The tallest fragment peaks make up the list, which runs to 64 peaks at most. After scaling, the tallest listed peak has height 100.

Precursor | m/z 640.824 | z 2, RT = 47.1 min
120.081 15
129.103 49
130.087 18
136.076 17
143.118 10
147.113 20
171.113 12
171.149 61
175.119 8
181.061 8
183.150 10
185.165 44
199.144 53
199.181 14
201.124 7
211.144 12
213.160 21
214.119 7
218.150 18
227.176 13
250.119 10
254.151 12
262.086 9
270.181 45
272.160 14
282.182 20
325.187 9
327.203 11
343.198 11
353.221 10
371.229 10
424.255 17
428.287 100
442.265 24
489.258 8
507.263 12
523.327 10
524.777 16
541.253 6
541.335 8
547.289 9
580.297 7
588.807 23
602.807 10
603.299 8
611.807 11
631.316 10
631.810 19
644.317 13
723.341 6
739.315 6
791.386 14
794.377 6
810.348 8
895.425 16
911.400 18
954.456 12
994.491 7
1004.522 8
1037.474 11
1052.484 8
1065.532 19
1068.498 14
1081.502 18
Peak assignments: {"129.10": "y1-H2O", "185.17": "a2", "213.16": "b2", "147.11": "y1", "130.09": "y1-NH3", "136.08": "immonium Y", "120.08": "immonium F", "1068.50": "y9", "791.39": "y7", "644.32": "y6", "954.46": "y8", "507.26": "y5", "327.20": "b3", "489.26": "y5-H2O"}
Proposed sequence: LVNYFHSAAMK (confidence 95%)
PTMs: none | Calculated mass: 1279.6383 Da | Cleavages seen: 6 of 10 | Precursor neutral mass: 1279.633 Da

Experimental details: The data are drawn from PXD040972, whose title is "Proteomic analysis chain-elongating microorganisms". Conditions of this sample: organism: Clostridium kluyveri-dominated enrichment culture; material: cell pellet; medium: mineral medium. The protein sample was treated with trypsin for digestion. Acquisition details: instrument Q Exactive, fragmentation HCD.